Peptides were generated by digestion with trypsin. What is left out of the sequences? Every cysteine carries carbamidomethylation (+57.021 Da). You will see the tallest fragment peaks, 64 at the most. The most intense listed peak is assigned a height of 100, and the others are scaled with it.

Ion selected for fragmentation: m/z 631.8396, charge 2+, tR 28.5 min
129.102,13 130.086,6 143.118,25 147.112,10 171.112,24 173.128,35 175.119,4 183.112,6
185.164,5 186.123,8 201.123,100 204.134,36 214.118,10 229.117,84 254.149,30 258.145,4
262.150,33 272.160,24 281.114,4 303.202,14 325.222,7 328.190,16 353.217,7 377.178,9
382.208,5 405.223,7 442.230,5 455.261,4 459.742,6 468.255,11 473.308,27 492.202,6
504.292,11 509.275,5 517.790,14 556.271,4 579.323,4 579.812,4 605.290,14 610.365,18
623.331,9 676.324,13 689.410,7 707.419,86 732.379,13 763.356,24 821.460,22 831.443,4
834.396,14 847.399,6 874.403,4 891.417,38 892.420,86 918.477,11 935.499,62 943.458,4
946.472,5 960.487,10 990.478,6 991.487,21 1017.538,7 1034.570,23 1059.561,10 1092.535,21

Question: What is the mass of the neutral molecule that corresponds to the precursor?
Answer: Take the m/z, subtract 1.00728, multiply what remains by 2, and you get 1261.665 Da.

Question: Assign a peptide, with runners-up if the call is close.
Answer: DLVNNPHGLVGK [90%]

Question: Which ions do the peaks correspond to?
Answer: 147.112 = y_1; 204.134 = y_2; 303.202 = y_3; 473.308 = y_5; 610.365 = y_6; 707.419 = y_7; 821.460 = y_8; 935.499 = y_9; 468.255 = y_9++; 1034.570 = y_10; 517.790 = y_10++; 229.117 = b_2; 442.230 = b_4; 556.271 = b_5; 847.399 = b_8; 960.487 = b_9; 1059.561 = b_10; 129.102 = y_1-H2O; 130.086 = y_1-NH3; 186.123 = y_2-H2O; 918.477 = y_9-NH3; 459.742 = y_9-NH3++; 1017.538 = y_10-NH3; 509.275 = y_10-NH3++; 943.458 = b_9-NH3; 201.123 = a_2; 623.331 = precursor-NH3++; 143.118 = int GL-CO; 171.112 = int GL; 214.118 = int VN; 405.223 = int PHGL; 504.292 = int PHGLV

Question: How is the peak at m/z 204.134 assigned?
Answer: The peak at m/z 204.134 is assigned to y_2, which represents the last 2 residues (GK), charge 1+.

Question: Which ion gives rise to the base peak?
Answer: Identity of m/z 201.123: a_2 - the first 2 residues (DL), charge 1+, minus CO.